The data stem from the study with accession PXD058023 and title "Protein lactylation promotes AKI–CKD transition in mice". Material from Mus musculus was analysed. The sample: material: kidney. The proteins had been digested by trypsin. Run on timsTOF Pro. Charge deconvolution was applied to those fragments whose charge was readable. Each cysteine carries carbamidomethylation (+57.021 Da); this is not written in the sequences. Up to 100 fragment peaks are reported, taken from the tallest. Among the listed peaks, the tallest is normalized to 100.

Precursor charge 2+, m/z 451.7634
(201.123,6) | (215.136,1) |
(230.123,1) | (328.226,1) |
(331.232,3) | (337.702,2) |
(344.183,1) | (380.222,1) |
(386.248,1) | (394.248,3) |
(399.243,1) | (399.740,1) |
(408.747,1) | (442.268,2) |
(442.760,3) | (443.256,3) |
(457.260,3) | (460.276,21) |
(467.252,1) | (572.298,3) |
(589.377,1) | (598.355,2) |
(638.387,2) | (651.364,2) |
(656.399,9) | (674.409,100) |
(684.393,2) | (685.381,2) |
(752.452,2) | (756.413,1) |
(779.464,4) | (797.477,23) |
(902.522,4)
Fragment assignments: 331.232: y3 +IAK, 460.276: y4 +E, 674.409: y5 +K(+86.04), 337.702: y5++, 394.248: y6++ +I, 443.256: b3 +DIK(+86.04), 572.298: b4 +E, 685.381: b5 +I, 756.413: b6 +A, 442.268: y4-H2O, 656.399: y5-H2O, 201.123: a2, 442.760: p-H2O++, 902.522: p, 344.183: internal K(+86.04)E
Suggested sequence: DIK(+86.04)EIAK
Confidence: 90%
Chemical formula: C40H71N9O14; Precursor mass error: +0.2 ppm; Intensity explained: 77%; Backbone bonds with an ion: 6 of 6; Source protein: Adenosine kinase (Adk, P55264); Precursor neutral mass: 901.512 Da; Residues the ladder does not order: none